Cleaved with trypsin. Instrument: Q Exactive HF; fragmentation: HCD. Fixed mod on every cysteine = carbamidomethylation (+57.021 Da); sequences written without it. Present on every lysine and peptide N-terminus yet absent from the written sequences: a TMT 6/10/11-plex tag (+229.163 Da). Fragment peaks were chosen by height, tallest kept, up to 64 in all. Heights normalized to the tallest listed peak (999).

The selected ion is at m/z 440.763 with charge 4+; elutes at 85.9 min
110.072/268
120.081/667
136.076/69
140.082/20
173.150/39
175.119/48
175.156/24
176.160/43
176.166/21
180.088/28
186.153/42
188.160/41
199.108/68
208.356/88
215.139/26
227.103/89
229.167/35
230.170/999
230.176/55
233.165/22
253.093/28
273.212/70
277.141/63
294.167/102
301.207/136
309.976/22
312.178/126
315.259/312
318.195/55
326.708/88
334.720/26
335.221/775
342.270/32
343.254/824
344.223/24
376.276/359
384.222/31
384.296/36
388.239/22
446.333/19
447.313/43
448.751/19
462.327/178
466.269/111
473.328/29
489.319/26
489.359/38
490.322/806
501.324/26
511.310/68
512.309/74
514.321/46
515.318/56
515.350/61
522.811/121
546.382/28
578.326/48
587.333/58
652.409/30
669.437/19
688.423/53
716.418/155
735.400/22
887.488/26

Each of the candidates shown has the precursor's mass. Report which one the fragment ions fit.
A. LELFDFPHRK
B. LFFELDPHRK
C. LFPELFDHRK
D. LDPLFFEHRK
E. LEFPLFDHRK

Answer C: LFPELFDHRK. Count the b and y ions that match: 4 for A, 5 for B, 9 for C, 4 for D and 7 for E.

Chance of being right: 99%
Marked peaks: 376.276 y1; 669.437 y3; 335.221 y3 2+; 466.269 y5 2+; 522.811 y6 2+; 587.333 y7 2+; 294.167 y7 4+; 343.254 b1; 490.322 b2; 716.418 b4; 515.350 y2-NH3; 652.409 y3-NH3; 326.708 y3-NH3 2+; 384.222 y4-NH3 2+; 578.326 y7-H2O 2+; 315.259 a1; 462.327 a2; 688.423 a4; 199.108 internal PE-CO; 227.103 internal PE; 253.093 internal DH; 110.072 immonium H; 120.081 immonium F; 230.170 intact tag